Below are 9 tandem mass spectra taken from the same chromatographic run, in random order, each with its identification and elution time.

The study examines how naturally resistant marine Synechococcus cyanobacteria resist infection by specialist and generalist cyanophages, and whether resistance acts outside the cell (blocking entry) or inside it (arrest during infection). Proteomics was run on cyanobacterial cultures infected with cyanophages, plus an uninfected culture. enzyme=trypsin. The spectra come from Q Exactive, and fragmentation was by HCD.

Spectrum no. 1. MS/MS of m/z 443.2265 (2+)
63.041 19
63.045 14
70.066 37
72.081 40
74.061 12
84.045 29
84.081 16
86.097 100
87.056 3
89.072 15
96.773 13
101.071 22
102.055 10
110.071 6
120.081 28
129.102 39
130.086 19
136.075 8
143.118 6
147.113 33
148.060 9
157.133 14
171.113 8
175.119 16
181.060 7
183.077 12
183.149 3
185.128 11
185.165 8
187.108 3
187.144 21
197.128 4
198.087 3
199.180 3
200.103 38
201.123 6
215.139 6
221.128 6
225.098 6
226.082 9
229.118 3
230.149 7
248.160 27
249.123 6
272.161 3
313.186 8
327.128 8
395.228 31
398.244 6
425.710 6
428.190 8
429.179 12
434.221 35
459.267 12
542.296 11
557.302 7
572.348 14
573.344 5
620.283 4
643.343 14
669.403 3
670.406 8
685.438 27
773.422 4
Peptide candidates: {"QNTFFTK": "99%"}
Ion assignments: 74.061 (imm T), 84.045 (imm Q-NH3), 84.081 (imm K-NH3), 87.056 (imm N), 101.071 (a1), 120.081 (imm F), 129.102 (y1-H2O), 130.086 (y1-NH3), 147.113 (y1), 225.098 (b2-H2O), 226.082 (b2-NH3), 230.149 (y2-H2O), 248.160 (y2), 327.128 (b3-NH3), 395.228 (y3), 434.221 (parent-H2O^2), 542.296 (y4), 620.283 (b5-H2O), 643.343 (y5)
tR = 88.0 min

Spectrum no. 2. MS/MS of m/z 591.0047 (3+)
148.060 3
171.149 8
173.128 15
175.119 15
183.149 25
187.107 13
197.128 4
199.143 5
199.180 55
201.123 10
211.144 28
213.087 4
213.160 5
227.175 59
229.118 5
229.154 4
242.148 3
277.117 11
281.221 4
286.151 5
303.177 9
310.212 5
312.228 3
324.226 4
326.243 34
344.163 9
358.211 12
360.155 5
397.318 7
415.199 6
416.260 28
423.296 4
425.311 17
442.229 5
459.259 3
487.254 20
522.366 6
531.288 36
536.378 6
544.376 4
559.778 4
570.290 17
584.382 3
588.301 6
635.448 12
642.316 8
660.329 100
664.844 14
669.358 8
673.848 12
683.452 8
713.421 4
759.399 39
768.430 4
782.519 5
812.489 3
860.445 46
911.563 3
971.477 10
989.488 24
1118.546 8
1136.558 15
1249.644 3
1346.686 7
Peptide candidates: {"LLVVPLFETVEDLQR": "99%"}
Ion assignments: 171.149 (VV-CO internal), 173.128 (TV-CO internal), 175.119 (y1), 183.149 (PL-CO internal), 197.128 (VP internal), 199.143 (VV internal), 199.180 (a2), 201.123 (TV internal), 211.144 (PL internal), 213.160 (LV internal), 227.175 (b2), 229.118 (VE internal), 242.148 (LQ internal), 277.117 (FE internal), 286.151 (y2-NH3), 303.177 (y2), 310.212 (VPL internal), 312.228 (LVV internal), 326.243 (b3), 358.211 (PLF internal), 397.318 (a4), 416.260 (y3), 425.311 (b4), 487.254 (PLFE internal), 522.366 (b5), 531.288 (y4), 559.778 (y9-H2O^2), 588.301 (PLFET internal), 635.448 (b6), 642.316 (y5-H2O), 660.329 (y5), 664.844 (y11-H2O^2), 673.848 (y11^2), 759.399 (y6), 782.519 (b7), 860.445 (y7), 911.563 (b8), 971.477 (y8-H2O), 989.488 (y8), 1118.546 (y9-H2O), 1136.558 (y9), 1249.644 (y10), 1346.686 (y11)
tR = 225.6 min

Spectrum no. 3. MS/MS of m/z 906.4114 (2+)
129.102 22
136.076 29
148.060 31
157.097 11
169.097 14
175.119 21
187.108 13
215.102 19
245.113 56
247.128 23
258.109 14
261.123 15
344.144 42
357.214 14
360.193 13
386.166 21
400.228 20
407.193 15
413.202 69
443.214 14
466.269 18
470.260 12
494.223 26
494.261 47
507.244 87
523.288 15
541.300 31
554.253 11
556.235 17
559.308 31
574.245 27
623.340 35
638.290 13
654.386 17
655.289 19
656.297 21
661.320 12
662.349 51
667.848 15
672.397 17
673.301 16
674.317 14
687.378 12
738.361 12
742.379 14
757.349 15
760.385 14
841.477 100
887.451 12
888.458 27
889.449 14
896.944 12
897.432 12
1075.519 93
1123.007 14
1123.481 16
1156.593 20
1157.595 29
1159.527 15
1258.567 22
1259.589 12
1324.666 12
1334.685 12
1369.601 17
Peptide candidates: {"VDEVNEESKEVSYGVE": "99%"}
Ion assignments: 136.076 (imm Y), 148.060 (y1), 187.108 (a2), 215.102 (b2), 247.128 (y2), 344.144 (b3), 443.214 (b4), 554.253 (y5), 673.301 (b12^2), 1159.527 (b10), 1258.567 (b11), 1369.601 (y12)
tR = 110.7 min

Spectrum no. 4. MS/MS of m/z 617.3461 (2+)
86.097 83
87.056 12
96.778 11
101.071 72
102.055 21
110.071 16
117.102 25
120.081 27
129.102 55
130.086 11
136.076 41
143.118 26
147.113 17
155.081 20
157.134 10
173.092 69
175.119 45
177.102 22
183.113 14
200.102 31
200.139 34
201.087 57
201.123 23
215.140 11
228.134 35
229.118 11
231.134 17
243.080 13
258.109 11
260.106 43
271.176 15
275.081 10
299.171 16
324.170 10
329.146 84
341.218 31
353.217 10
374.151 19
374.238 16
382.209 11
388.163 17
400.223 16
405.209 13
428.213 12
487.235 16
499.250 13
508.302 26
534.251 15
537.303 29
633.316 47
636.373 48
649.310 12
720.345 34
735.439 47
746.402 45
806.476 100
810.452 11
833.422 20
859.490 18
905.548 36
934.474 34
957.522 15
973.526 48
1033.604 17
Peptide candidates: {"AEQVAVVYAGVK": "99%"}
Ion assignments: 101.071 (imm Q), 102.055 (imm E), 129.102 (y1-H2O), 130.086 (y1-NH3), 136.076 (imm Y), 147.113 (y1), 173.092 (a2), 201.087 (b2), 228.134 (AGV internal), 299.171 (QVA internal), 329.146 (b3), 374.238 (y4), 428.213 (b4), 499.250 (b5), 537.303 (y5), 636.373 (y6), 735.439 (y7), 806.476 (y8), 905.548 (y9), 1033.604 (y10)
tR = 111.6 min

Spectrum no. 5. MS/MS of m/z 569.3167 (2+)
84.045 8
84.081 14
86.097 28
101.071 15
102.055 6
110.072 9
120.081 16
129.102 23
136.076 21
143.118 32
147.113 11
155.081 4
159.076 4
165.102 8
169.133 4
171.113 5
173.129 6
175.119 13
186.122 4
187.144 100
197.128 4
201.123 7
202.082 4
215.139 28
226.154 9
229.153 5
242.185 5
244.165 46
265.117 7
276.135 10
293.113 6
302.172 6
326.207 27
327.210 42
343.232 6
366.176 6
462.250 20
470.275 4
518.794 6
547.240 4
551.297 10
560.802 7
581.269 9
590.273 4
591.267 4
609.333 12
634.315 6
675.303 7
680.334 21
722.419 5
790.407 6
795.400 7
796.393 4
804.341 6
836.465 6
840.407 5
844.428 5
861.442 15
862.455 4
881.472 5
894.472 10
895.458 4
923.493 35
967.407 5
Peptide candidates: {"SLTNIHEVPK": "99%"}
Ion assignments: 84.045 (imm E-H2O), 84.081 (imm K-NH3), 86.097 (imm L/I), 102.055 (imm E), 110.072 (imm H), 129.102 (y1-H2O), 147.113 (y1), 173.129 (a2), 201.123 (b2), 226.154 (y2-H2O), 244.165 (y2), 302.172 (b3), 326.207 (y3-NH3), 343.232 (y3), 366.176 (HEV internal), 560.802 (parent-NH3^2), 609.333 (y5), 722.419 (y6), 795.400 (b7), 836.465 (y7), 894.472 (b8)
tR = 69.1 min

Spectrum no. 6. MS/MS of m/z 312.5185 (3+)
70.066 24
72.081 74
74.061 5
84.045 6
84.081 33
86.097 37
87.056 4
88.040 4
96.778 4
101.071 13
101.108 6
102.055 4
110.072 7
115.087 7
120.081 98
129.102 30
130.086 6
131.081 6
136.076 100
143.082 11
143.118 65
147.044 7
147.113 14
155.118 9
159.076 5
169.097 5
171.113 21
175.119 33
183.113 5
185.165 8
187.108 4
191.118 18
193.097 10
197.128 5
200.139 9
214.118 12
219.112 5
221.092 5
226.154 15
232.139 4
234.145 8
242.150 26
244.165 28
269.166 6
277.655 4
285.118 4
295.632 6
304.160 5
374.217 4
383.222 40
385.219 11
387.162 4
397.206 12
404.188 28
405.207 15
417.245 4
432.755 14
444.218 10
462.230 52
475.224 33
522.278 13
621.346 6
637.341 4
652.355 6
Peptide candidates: {"AVIDRHPK": "99%"}
Ion assignments: 70.066 (imm P), 72.081 (imm V), 74.061 (y1^2), 84.081 (imm K-NH3), 86.097 (imm L/I), 88.040 (imm D), 101.108 (imm K), 110.072 (imm H), 129.102 (y1-H2O), 130.086 (y1-NH3), 143.118 (a2), 147.113 (y1), 171.113 (b2), 191.118 (y3^2), 226.154 (y2-H2O), 244.165 (y2), 269.166 (y4^2), 374.217 (y6-H2O^2), 383.222 (y6^2), 385.219 (IDR internal), 432.755 (y7^2), 522.278 (IDRH internal), 652.355 (y5)
tR = 41.8 min

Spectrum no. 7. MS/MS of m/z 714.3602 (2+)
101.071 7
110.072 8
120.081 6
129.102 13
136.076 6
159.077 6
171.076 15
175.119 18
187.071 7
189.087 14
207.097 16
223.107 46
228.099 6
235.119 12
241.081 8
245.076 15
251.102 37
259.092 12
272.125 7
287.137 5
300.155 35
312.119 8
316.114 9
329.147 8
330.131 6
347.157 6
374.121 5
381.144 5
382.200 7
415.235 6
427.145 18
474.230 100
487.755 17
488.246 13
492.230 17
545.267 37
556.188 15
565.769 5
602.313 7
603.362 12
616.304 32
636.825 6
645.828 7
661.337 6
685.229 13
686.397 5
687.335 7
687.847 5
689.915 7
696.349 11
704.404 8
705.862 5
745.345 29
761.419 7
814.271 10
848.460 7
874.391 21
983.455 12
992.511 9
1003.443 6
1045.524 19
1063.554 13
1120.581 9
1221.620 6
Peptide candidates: {"HPVVAVTGSSGAGTST": "99%"}
Ion assignments: 110.072 (imm H), 189.087 (y2-H2O), 207.097 (y2), 235.119 (b2), 287.137 (GAGT internal), 347.157 (y4-H2O), 487.755 (b11-H2O^2), 602.313 (b14-H2O^2), 603.362 (b6), 645.828 (b15-H2O^2), 686.397 (b7-H2O), 704.404 (b7), 761.419 (b8), 848.460 (b9), 992.511 (b11), 1045.524 (b12-H2O), 1063.554 (b12), 1120.581 (b13), 1221.620 (b14)
tR = 73.8 min

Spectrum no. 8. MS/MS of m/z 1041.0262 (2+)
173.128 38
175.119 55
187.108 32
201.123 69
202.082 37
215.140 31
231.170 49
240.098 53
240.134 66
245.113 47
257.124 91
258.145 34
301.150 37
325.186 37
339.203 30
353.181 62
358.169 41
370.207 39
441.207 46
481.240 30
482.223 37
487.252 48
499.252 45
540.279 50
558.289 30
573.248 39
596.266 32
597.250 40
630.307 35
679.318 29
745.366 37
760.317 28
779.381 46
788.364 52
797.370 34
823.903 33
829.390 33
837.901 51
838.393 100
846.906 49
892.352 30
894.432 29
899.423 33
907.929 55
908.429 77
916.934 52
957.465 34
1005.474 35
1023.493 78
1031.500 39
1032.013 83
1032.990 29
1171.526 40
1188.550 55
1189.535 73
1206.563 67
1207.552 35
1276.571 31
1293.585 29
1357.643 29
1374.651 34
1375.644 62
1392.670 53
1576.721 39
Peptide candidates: {"QQIEDYDKSVSVSNVGTVL": "99%"}
Ion assignments: 173.128 (TV-CO internal), 187.108 (SV internal), 201.123 (TV internal), 202.082 (SN internal), 231.170 (y2), 240.098 (b2-NH3), 240.134 (VGT-H2O internal), 257.124 (b2), 258.145 (VGT internal), 301.150 (VSN internal), 353.181 (b3-NH3), 358.169 (SNVG internal), 370.207 (b3), 481.240 (b4-H2O), 482.223 (b4-NH3), 499.252 (b4), 596.266 (b5-H2O), 597.250 (b5-NH3), 760.317 (b6-NH3), 788.364 (b14-H2O^2), 797.370 (b14^2), 837.901 (b15-H2O^2), 838.393 (b15-NH3^2), 846.906 (b15^2), 916.934 (b17-H2O^2), 1032.013 (parent-H2O^2), 1188.550 (b10-H2O), 1189.535 (b10-NH3), 1206.563 (b10), 1276.571 (b11-NH3), 1293.585 (b11), 1374.651 (b12-H2O), 1375.644 (b12-NH3), 1392.670 (b12), 1576.721 (b14-NH3)
tR = 164.1 min

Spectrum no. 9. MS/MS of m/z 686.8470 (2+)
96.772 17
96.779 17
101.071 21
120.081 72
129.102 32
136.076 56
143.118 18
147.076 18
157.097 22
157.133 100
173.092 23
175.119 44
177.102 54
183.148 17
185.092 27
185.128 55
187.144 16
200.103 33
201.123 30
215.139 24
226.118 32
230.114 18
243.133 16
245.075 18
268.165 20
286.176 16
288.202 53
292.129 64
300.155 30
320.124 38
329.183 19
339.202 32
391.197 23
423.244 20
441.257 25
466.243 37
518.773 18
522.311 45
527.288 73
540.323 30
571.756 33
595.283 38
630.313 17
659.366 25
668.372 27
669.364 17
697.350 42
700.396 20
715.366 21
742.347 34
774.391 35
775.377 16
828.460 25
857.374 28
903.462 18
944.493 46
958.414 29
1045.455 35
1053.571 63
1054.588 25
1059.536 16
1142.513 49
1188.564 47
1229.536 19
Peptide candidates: {"AIDEGLDFSHLR": "99%"}
Ion assignments: 120.081 (imm F), 157.133 (a2), 175.119 (y1), 185.128 (b2), 288.202 (y2), 300.155 (b3), 659.366 (y5), 774.391 (y6), 944.493 (y8), 1188.564 (y10)
tR = 144.2 min